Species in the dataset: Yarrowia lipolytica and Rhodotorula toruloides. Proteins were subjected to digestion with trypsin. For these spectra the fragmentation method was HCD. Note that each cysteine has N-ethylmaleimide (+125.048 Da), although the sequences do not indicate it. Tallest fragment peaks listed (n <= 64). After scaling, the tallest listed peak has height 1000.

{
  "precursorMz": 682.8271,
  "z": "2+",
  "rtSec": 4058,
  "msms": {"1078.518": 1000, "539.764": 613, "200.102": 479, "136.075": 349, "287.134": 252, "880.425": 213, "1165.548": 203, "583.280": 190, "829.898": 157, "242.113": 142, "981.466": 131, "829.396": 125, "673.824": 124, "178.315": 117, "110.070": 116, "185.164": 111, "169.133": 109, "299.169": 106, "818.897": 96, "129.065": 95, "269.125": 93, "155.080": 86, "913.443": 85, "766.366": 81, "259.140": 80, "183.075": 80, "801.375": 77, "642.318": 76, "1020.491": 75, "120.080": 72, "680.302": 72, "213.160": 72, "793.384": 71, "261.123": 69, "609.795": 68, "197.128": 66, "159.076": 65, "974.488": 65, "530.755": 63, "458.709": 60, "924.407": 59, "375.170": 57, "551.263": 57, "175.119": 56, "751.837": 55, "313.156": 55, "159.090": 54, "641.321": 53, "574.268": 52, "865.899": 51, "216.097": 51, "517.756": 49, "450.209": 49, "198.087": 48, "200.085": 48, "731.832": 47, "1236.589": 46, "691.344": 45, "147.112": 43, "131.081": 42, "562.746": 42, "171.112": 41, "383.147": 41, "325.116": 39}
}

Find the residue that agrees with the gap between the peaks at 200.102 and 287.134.
Gap of 87.032 observed, consistent with residue mass 87.032 for serine (S).

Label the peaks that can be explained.
110.070 (immonium H) | 120.080 (immonium F) | 129.065 (b2) | 131.081 (int AS-CO) | 159.076 (int AS) | 200.102 (b3) | 259.140 (a4) | 269.125 (b4-H2O) | 287.134 (b4) | 313.156 (y2) | 450.209 (y3) | 517.756 (b11-H2O++) | 530.755 (y9-H2O++) | 539.764 (y9++) | 551.263 (y4) | 574.268 (y10-H2O++) | 583.280 (y10++) | 609.795 (y11-H2O++) | 673.824 (p-H2O++) | 680.302 (y5) | 793.384 (y6) | 880.425 (y7) | 981.466 (y8) | 1078.518 (y9) | 1165.548 (y10) | 1236.589 (y11)

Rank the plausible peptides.
GAASPTSLETHFF
Match confidence: 99%

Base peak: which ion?
The ion observed at m/z 1078.518 is y9. It represents the last 9 residues (PTSLETHFF), charge 1+.

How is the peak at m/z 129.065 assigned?
The signal at m/z 129.065 corresponds to b2, namely the first 2 residues (GA), charge 1+.